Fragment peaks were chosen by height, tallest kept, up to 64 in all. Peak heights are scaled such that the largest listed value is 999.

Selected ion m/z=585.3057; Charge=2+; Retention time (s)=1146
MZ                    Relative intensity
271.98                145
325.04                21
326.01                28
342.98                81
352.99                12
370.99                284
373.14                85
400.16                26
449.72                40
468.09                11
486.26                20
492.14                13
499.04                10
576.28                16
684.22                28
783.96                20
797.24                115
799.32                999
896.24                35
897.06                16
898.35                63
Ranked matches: {"GDVVPSEIPEK": "99%"}
Calculated monoisotopic mass: 1168.5976 Da; Error: -0.6 ppm; Share of listed intensity explained: 90%; Bonds covered: 4 of 10; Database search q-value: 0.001; From protein: Aldehyde dehydrogenase (aldY2, Q9HRB5); Observed mass: 1168.597 Da; Order taken from the database: G1-V3, P5-E7, P9-K11
Peak assignments:
b(3) 271.98
a(4) 342.98
b(4) 370.99
y(3) 373.14
y(7)++ 400.16
y(8)++ 449.72
y(4) 486.26
b(8) 797.24
y(7) 799.32
y(8) 898.35

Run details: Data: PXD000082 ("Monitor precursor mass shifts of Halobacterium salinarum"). Organisms in this study: Halobacterium salinarum and Homo sapiens. Experimental condition: strain: NRC-1; material: gas vesicle-depleted cell lysate; medium: complex Halobacterium medium with trace metals (CM+). For digestion, trypsin was used. Spectra were recorded on LTQ Orbitrap using CID fragmentation. MS2 resolution: low (0.5 m/z tolerance).